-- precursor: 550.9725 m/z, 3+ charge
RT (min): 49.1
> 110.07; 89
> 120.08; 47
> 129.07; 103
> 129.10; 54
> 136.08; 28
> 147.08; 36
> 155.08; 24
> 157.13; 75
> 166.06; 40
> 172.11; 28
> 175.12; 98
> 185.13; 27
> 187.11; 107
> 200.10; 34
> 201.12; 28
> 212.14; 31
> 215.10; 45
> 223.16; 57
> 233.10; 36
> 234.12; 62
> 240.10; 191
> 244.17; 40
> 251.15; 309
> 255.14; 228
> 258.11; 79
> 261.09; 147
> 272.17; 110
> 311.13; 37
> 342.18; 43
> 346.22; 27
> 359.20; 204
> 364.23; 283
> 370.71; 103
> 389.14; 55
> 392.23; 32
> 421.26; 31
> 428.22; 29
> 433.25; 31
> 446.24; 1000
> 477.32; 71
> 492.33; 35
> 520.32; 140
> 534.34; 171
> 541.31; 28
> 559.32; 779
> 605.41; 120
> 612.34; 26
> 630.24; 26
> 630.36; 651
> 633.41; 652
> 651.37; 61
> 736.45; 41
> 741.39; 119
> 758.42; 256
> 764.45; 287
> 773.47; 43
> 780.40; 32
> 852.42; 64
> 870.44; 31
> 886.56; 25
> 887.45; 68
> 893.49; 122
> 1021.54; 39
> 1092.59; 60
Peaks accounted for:
- y1 +R, 175.12
- y2 +P, 272.17
- y3 +S, 359.20
- y4 +S, 446.24
- y5 +I, 559.32
- y6 +A, 630.36
- y7 +Q, 758.42
- y8 +E, 887.45
- b2 +LH, 251.15
- b3 +I, 364.23
- b4 +L, 477.32
- b5 +G, 534.34
- b6 +V, 633.41
- b7 +M, 764.45
- b8 +E, 893.49
- b10 +QA, 1092.59
- y2-NH3, 255.14
- y3-NH3, 342.18
- y4-H2O, 428.22
- y5-H2O, 541.31
- y6-H2O, 612.34
- y7-NH3, 741.39
- y7-H2O^2+, 370.71
- y8-NH3, 870.44
- b3-H2O, 346.22
- a2, 223.16
- a6, 605.41
- a7, 736.45
- int AI-CO, 157.13
- int QA-CO, 172.11
- int AI, 185.13
- int QA, 200.10
- int IS, 201.12
- int ME-CO, 233.10
- int EQ-H2O, 240.10
- int EQ, 258.11
- int ME, 261.09
- int HILG, 421.26
- immonium H, 110.07
Candidate sequences: {"LHILGVMEQAISSPR": "99%"}
Modified residues: none | Elemental formula: C72H123N21O21S | Calculated mass: 1649.8923 Da | Mass error: +2.0 ppm | Explained intensity: 84% | Backbone bonds with an ion: 13 of 14 | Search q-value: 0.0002 | Measured neutral mass: 1649.896 Da | Residues whose order the peaks leave open: L1-H2

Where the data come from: Digestion of the proteins employed trypsin. Mass spectrometer Q Exactive, fragmentation HCD.